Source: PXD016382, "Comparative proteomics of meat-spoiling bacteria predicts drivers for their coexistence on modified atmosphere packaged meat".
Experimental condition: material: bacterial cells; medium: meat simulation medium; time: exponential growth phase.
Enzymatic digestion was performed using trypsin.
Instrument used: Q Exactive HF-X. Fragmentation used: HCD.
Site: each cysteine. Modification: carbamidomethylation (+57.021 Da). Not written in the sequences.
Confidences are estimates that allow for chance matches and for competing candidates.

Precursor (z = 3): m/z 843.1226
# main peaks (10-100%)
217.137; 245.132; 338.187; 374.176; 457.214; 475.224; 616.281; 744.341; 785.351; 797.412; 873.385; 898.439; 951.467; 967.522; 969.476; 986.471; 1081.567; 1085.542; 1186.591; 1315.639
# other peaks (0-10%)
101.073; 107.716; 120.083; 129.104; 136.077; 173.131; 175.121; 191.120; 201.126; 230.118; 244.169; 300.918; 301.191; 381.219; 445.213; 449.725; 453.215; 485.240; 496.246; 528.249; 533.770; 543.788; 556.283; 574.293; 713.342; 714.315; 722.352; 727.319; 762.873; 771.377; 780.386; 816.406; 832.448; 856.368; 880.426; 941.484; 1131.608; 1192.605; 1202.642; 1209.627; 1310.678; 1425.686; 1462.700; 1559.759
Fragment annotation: y3 +AYK (381.219), y4 +D (496.246), y7 +TSI (797.412), y9 +GI (967.522), y10 +N (1081.567), y11 +Q (1209.627), y12 +T (1310.678), y1-18 (129.104), y7-17 (780.386), y11-17 (1192.605), b8-17 (816.406), b11-18(2+) (543.788), a1 (101.073), Y immonium (136.077)
Peptide: QYGGKDALLSALTQNGITSIDAYK, probability 0.90
Theoretical neutral mass: 2526.2966 Da
Precursor error: +19.5 ppm
Explained intensity: 11%
Cleavages seen: 7 of 23
Protein: peptidylprolyl isomerase (BTBSAS_90081, A0A1D2KYS8)
Organism: Brochothrix thermosphacta